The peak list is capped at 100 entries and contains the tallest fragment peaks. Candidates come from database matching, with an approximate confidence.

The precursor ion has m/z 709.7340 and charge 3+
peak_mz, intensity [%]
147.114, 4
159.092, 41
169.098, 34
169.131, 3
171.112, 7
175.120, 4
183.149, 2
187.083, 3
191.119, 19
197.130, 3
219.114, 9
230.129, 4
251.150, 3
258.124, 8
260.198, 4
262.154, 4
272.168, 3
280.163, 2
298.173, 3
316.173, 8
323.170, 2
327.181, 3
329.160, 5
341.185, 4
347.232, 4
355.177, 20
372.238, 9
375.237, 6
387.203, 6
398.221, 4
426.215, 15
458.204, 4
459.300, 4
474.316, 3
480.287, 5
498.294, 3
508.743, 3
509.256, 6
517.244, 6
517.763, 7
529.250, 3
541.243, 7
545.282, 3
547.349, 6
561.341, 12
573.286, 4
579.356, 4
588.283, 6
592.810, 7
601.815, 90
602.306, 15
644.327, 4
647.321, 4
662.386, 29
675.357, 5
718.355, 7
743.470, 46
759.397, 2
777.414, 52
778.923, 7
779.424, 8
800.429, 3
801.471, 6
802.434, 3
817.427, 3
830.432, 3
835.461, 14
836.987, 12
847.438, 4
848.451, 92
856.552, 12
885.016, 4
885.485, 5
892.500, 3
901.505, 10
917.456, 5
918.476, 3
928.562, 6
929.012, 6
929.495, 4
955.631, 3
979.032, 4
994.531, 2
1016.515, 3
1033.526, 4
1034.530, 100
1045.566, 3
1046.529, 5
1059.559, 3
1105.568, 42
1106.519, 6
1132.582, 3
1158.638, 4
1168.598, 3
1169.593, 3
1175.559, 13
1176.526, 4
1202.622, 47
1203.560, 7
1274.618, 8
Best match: GLTSVINQK[+27.9949]LKDDEVAQLK, 0.40
Annotated peaks:
y1: 147.114
y2: 260.198
y4: 459.300
y7: 802.434
y8: 917.456
y9: 1045.566
y10: 1158.638
y13^2+: 778.923
y14^2+: 835.461
y17^2+: 979.032
b2: 171.112
b4-H2O: 341.185
y13^2+ M+1: 779.424

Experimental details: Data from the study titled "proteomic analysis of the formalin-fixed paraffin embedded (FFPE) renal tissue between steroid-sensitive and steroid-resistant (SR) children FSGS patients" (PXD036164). Sample from Homo sapiens. Conditions of this sample: material: kidney biopsy, formalin-fixed paraffin-embedded; clinical group: focal segmental glomerulosclerosis (children). Digestion enzyme: trypsin. The instrument in this experiment was Q Exactive HF; ions were fragmented by HCD.